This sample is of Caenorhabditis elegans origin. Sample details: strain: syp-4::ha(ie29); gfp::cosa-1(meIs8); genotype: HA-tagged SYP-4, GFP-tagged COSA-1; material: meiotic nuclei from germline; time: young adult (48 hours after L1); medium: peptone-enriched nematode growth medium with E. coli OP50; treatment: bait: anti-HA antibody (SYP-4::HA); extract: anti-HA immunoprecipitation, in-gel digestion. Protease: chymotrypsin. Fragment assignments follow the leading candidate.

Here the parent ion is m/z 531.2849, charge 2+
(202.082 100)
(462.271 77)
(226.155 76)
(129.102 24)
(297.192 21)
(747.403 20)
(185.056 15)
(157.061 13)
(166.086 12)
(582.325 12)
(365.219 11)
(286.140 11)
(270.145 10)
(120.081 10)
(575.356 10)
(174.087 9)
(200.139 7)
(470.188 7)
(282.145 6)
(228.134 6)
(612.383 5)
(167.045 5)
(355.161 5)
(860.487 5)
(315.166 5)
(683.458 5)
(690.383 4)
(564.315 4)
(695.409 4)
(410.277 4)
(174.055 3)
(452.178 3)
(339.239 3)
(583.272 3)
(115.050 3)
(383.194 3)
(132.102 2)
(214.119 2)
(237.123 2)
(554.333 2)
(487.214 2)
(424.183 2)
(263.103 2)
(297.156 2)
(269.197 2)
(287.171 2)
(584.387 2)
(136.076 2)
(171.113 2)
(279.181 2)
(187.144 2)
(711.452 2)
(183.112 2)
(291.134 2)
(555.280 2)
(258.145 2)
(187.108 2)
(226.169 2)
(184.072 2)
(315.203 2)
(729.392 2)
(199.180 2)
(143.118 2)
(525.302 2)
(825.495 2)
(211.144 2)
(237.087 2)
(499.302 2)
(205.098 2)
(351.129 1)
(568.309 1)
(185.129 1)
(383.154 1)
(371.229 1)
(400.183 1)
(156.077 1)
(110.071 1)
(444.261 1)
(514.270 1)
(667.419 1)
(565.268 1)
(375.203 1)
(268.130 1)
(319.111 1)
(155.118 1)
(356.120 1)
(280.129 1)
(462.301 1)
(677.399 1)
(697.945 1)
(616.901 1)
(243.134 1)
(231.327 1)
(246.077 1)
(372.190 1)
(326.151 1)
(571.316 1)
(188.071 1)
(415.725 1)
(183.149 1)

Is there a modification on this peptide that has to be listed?
No.

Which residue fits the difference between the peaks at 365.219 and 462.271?
Gap of 97.052 observed, consistent with residue mass 97.053 for proline (P).

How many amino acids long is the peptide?
It has 10 residues.

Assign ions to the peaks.
y_1 +F (166.09), y_2 +A (237.12), y_3 +K (365.22), y_4 +P (462.27), y_5 +I (575.36), y_6 +D (690.38), y_7 +G (747.40), y_8 +I (860.49), b_2 +SN (202.08), b_3 +I (315.17), b_4 +G (372.19), b_5 +D (487.21), y_4-H2O (444.26), y_7-H2O (729.39), b_2-H2O (184.07), b_2-NH3 (185.06), b_3-H2O (297.16), b_4-NH3 (355.16), b_5-NH3 (470.19), b_6-NH3 (583.27), a_2 (174.09), a_3 (287.17), int IG-CO (143.12), int IG (171.11), int IP-CO (183.15), int KA (200.14), int IP (211.14), int PK (226.16), int NI (228.13), int IGD (286.14), int PKA (297.19), int IPK (339.24), int GDIP (383.19), int NIGD (400.18), int IPKA (410.28), Imm-F (120.08)

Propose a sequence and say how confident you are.
SNIGDIPKAF (99%)

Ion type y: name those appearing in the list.
y1, y2, y3, y4, y5, y6, y7 and y8.

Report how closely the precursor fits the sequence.
m/z (calc) = 531.2849; error = -0.1 ppm.

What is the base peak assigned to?
That peak, m/z 202.082, is b_2: the first 2 residues (SN), charge 1+.